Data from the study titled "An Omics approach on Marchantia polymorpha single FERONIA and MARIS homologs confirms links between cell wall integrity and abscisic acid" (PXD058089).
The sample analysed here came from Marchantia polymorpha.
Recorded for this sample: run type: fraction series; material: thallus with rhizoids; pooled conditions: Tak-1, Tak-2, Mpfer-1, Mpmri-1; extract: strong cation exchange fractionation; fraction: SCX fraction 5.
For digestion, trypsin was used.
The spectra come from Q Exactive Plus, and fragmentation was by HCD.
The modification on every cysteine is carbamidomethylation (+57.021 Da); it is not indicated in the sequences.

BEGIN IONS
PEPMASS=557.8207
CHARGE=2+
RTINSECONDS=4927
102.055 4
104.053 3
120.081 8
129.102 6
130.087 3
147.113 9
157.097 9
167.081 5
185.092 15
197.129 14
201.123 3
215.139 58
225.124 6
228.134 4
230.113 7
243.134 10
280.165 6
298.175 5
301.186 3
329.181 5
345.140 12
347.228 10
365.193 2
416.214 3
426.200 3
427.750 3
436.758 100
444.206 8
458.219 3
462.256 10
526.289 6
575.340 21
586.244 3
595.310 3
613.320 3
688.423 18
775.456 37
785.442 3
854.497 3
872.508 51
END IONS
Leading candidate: ELPSIIDSLK 99%
Modified residues: none
Chemical formula: C50H87N11O17
Precursor error: -1.2 ppm
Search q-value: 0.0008
Neutral mass: 1113.627 Da
Residues the ladder does not order: E1-L2, S8-L9
Explained peaks: 102.055 a1, 129.102 y1-18, 130.087 y1-17, 147.113 y1, 157.097 PS-28 internal, 167.081 PS-18 internal, 185.092 PS internal, 201.123 SI internal, 215.139 a2, 225.124 b2-18, 243.134 b2, 280.165 LPS-18 internal, 298.175 LPS internal, 347.228 y3, 427.750 y8-18^2, 436.758 y8^2, 462.256 y4, 526.289 PSIID internal, 575.340 y5, 613.320 PSIIDS internal, 688.423 y6, 775.456 y7, 854.497 y8-18, 872.508 y8